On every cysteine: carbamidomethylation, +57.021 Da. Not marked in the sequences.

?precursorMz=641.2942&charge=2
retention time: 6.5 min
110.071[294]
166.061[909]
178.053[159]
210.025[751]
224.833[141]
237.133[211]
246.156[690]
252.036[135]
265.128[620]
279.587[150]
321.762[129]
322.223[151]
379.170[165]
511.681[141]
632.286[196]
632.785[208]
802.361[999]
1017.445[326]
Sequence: [+27.9949]-HVNTPAGTDDAR
Assignment confidence: toss-up
Observed mass: 1280.574 Da
Marked peaks: imm(H) = 110.071, b(1) = 166.061, a(2) = 237.133, y(2) = 246.156, b(2) = 265.128, b(3) = 379.170, precursor-H2O^2+ = 632.286, precursor-NH3^2+ = 632.785, y(8) = 802.361, y(10) = 1017.445

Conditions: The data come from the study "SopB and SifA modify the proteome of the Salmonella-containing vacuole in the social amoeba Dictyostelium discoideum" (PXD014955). The study's record names Dictyostelium discoideum and Salmonella enterica subsp. enterica serovar Typhimurium str. 14028S. The study asks how the Salmonella Typhimurium effectors SopB and SifA remodel the Salmonella-containing vacuole in the amoeba Dictyostelium discoideum. Fractions enriched in the vacuoles were isolated from amoebae infected with wild-type, sopB or sifA bacteria and analysed by gel-fractionated shotgun proteomics. The sample: fraction: gel slice 5. Proteolysis was carried out with trypsin. The fragmentation method was HCD, and the measurements were made on Q Exactive.